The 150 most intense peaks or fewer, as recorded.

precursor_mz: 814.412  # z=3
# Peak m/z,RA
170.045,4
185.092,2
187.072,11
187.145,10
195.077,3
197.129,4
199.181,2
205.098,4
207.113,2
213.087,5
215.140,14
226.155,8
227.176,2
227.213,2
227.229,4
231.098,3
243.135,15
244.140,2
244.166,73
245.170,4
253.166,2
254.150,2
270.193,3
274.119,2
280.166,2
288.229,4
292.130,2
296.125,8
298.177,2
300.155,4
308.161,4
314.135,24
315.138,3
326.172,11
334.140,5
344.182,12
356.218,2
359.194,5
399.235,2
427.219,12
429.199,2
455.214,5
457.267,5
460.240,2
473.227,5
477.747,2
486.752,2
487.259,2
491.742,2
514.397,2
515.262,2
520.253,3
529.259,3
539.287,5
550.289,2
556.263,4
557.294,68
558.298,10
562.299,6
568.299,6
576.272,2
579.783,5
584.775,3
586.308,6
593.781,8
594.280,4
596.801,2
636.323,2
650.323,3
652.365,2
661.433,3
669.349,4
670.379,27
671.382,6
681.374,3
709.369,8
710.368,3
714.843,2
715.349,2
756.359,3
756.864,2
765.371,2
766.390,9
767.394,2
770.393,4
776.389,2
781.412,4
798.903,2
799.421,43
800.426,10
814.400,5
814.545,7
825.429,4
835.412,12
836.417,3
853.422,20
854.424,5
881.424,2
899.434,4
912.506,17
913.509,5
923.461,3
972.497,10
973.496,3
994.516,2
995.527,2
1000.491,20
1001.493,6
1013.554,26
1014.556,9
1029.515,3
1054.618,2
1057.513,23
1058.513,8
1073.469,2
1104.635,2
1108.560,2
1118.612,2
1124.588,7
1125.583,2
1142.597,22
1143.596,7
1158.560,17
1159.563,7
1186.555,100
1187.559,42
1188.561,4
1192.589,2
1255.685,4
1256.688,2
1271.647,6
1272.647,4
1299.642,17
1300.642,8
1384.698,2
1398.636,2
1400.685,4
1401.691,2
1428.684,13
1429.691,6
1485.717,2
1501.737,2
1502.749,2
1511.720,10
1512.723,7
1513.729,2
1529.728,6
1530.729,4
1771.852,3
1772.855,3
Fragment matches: y2 at 244.166, y3 at 359.194, y4 at 460.240, y5 at 557.294, y6 at 670.379, y7 at 799.421, y8 at 912.506, y9 at 1013.554, y10 at 1142.597, y11 at 1255.685, b2 at 270.193, b3 at 399.235, b4 at 562.299, b5 at 709.369, b6 at 766.390, b7 at 853.422, b7^2+ at 427.219, b8 at 1000.491, b9 at 1057.513, b9^2+ at 529.259, b10 at 1186.555, b10^2+ at 593.781, b11 at 1299.642, b11^2+ at 650.323, b12 at 1428.684, b12^2+ at 714.843, b13 at 1529.728, b13^2+ at 765.371, b15 at 1771.852, y2-H2O at 226.155, y5-H2O at 539.287, y6-H2O at 652.365, y7-H2O at 781.412, y10-H2O at 1124.588, b2-NH3 at 253.166, b7-H2O at 835.412, b8-H2O^2+ at 491.742, b9-H2O^2+ at 520.253, b10-H2O^2+ at 584.775, b13-H2O at 1511.720, b13-H2O^2+ at 756.359, a5 at 681.374, a7 at 825.429, a8 at 972.497, a9 at 1029.515, a10 at 1158.560, a11 at 1271.647, a12 at 1400.685, a13 at 1501.737, int. DP-CO at 185.092, int. GE at 187.072, int. TI-CO at 187.145, int. TI-H2O at 197.129, int. FG at 205.098, int. DP at 213.087, int. TI at 215.140, int. ET at 231.098, int. EI at 243.135, int. FGS-H2O at 274.119, int. FGS at 292.130, int. PTD-H2O at 296.125, int. GEI at 300.155, int. PTD at 314.135, int. IET-H2O at 326.172, int. FGE at 334.140, int. IET at 344.182, int. IEL at 356.218, int. GEIE at 429.199, int. IETI at 457.267, int. EIET at 473.227, int. EI iso1 at 244.140, y2 iso1 at 245.170, int. PTD iso1 at 315.138, y5 iso1 at 558.298, b10^2+ iso1 at 594.280, y6 iso1 at 671.382, b5 iso1 at 710.368, b12^2+ iso1 at 715.349, b13-H2O^2+ iso1 at 756.864, b6 iso1 at 767.394, y7 iso1 at 800.426, b7-H2O iso1 at 836.417, b7 iso1 at 854.424, y8 iso1 at 913.509, a8 iso1 at 973.496, b8 iso1 at 1001.493, y9 iso1 at 1014.556, b9 iso1 at 1058.513, y10-H2O iso1 at 1125.583, y10 iso1 at 1143.596, a10 iso1 at 1159.563, b10 iso1 at 1187.559, b10 iso2 at 1188.561, y11 iso1 at 1256.688, a11 iso1 at 1272.647, b11 iso1 at 1300.642, a12 iso1 at 1401.691, b12 iso1 at 1429.691, a13 iso1 at 1502.749, b13-H2O iso1 at 1512.723, b13-H2O iso2 at 1513.729, b13 iso1 at 1530.729, b15 iso1 at 1772.855
Proposed peptides:
* IREYFGSFGEIETIELPTDPK (very strong, 99%)
Molecular formula: C112H169N25O36
Monoisotopic mass: 2440.2162 Da
Backbone bonds with an ion: 18 of 20
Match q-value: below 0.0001
Neutral mass: 2440.214 Da
Stretches of unproven order: I1-R2, P20-K21

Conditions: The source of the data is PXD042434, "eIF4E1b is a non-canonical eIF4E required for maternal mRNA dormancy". Sampled organism(s): Danio rerio. Enzyme: trypsin. Fragmentation was done with HCD.